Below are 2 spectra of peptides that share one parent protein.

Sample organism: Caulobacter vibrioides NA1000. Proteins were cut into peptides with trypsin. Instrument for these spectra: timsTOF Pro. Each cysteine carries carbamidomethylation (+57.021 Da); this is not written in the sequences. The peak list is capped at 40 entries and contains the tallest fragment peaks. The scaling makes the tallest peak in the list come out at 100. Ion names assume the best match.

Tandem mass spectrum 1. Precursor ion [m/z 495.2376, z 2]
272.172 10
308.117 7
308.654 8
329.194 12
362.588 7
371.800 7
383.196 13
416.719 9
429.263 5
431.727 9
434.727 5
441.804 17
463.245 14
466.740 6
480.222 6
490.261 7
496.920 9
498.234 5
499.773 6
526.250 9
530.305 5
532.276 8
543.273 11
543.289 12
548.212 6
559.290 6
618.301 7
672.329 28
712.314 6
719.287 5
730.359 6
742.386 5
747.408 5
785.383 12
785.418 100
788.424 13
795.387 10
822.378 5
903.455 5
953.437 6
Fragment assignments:
- 785.418: y7
- 672.329: y6
- 383.196: b4-CH4SO
- 329.194: y3
- 543.289: y5
- 272.172: y2
Likeliest peptide: GM(+15.99)LEDVGPR
Probability correct: 0.99

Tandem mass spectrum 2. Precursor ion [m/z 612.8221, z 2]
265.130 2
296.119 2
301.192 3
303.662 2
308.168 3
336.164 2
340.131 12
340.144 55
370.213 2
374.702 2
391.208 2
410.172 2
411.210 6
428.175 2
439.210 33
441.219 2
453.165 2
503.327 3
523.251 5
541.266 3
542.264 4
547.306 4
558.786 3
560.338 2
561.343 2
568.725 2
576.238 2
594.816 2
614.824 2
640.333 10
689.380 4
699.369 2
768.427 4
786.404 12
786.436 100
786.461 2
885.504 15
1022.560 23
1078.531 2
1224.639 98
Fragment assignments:
- 786.436: y8
- 1224.639: precursor
- 340.144: b3
- 439.210: b4
- 1022.560: y10
- 885.504: y9
- 689.380: y7
- 547.306: y11^2+
- 768.427: y8-H2O
- 428.175: int. PEGGS
- 560.338: y6
- 1078.531: b11
Likeliest peptide: MAHVPEGGSLVK
Probability correct: 0.99

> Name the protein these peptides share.
Competence/damage-inducible protein CinA (CCNA_02756, A0A0H3CBF9).

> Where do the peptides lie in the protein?
MAHVPEGGSLVK (117-128), GMLEDVGPR (154-162).

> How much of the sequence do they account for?
The peptides include 21 of the 252 residues of the protein (8%).